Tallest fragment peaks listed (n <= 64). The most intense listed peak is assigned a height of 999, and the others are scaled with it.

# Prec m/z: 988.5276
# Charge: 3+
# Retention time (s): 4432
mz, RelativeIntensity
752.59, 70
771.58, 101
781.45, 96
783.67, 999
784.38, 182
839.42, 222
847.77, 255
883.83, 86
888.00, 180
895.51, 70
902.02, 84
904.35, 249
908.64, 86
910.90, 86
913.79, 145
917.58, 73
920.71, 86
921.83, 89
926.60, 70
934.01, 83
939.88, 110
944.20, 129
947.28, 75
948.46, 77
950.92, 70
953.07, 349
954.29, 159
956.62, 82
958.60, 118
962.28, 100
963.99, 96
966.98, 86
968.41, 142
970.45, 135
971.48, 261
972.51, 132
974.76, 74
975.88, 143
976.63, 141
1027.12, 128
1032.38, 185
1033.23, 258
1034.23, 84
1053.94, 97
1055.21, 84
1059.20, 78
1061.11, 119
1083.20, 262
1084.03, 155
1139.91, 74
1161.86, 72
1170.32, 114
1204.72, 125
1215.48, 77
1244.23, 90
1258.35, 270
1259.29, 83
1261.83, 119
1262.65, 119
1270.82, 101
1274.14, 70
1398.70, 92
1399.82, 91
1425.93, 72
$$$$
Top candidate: LGASLDELTAGELQPGYNRVVSGSLFGGR (confidence 0.90)
Modified residues: none
Share of listed intensity explained: 34%
Bonds covered: 9 of 28
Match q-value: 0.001
Order taken from the database: G2-L5, D6-E7, T9-A10, P15-R29
Peaks accounted for:
b8-H2O: 781.45
y15++: 783.67
y16++: 847.77
y17++: 904.35
y28+++: 950.92
y18++: 968.41
b10: 971.48
b10 isotope: 972.51
y21++: 1083.20
y22++: 1139.91
y24++: 1261.83
b13: 1270.82
b14: 1398.70
b14 isotope: 1399.82
y28++: 1425.93

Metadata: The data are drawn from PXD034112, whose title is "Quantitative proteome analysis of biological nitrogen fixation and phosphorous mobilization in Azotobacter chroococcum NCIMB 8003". Conditions of this sample: organism: Azotobacter chroococcum; strain: NCIMB 8003; material: cells. The peptides result from digestion with trypsin. Instrument: Orbitrap Fusion (fragmentation by CID). Fragment masses are of low resolution, good to about 0.5 m/z.